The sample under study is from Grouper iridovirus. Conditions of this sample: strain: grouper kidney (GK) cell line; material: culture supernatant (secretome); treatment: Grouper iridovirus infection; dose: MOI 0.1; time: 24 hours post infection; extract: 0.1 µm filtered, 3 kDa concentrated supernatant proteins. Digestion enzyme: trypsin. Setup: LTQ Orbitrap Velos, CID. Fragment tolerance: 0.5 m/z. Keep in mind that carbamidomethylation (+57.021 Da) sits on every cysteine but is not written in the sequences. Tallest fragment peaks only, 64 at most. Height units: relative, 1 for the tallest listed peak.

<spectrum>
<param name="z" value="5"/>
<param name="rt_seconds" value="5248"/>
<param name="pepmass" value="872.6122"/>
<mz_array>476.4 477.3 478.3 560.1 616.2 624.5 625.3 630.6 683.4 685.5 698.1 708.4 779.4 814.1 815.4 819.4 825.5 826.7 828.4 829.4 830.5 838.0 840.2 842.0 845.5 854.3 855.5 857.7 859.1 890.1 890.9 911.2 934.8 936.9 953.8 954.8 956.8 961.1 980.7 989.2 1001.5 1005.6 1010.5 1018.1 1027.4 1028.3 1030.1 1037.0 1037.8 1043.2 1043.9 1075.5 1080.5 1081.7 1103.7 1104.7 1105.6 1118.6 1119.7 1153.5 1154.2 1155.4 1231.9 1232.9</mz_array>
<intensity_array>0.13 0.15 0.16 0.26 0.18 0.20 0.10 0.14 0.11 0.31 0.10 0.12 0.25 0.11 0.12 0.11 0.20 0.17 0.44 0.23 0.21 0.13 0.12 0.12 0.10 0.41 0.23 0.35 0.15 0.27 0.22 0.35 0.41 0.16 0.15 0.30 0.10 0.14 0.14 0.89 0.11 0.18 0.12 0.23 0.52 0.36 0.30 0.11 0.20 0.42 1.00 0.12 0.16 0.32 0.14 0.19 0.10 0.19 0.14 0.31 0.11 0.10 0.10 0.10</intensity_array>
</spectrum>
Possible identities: {"HPYFYAPELLYYANKYN[Deamidated]GVFQECCQAEDKGACLLPK as its M+1 isotope": "outside chance, 30%", "HPYFYAPELLYYAN[Deamidated]KYN[Deamidated]GVFQECCQAEDKGACLLPK": "outside chance, 30%", "HPYFYAPELLYYAN[Deamidated]KYNGVFQECCQAEDKGACLLPK as its M+1 isotope": "outside chance, 15%"}
The extra dalton could be deamidation or an isotope peak.
Observed mass: 4358.025 Da (M+1 peak)
Marked peaks (first sequence):
m/z 560.1: b9²⁺
m/z 683.4: y6-H2O
m/z 698.1: b11²⁺
m/z 708.4: b5
m/z 779.4: b6
m/z 825.5: y14²⁺
m/z 890.1: y15²⁺
m/z 934.8: y24³⁺
m/z 989.2: y25³⁺
m/z 1001.5: y9
m/z 1005.6: b8
m/z 1027.4: y17²⁺
m/z 1043.2: y26³⁺
m/z 1103.7: b18²⁺
m/z 1118.6: b9
m/z 1119.7: b9+i
m/z 1153.5: b19²⁺